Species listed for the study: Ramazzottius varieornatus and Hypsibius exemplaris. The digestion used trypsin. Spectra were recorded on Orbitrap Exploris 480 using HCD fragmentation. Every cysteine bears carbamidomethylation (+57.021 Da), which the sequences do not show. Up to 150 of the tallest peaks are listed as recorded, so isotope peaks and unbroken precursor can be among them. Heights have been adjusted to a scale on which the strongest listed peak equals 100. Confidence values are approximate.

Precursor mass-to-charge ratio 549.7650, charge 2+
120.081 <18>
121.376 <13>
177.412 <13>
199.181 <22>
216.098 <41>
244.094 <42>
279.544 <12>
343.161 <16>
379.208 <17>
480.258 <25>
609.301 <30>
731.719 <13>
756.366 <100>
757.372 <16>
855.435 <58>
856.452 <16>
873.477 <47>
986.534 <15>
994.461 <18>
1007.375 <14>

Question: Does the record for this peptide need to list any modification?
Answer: Negative.

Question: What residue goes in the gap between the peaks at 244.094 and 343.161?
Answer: A difference of 99.067 is observed; it matches valine (V), residue mass 99.068.

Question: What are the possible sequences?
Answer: NEVFETFGR
Match confidence: 0.99

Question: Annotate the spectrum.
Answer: y6 = 756.366; y7 = 855.435; b2 = 244.094; a2 = 216.098; y5 = 609.301; y4 = 480.258; imm(F) = 120.081; y3 = 379.208; y6 isotope = 757.372; b3 = 343.161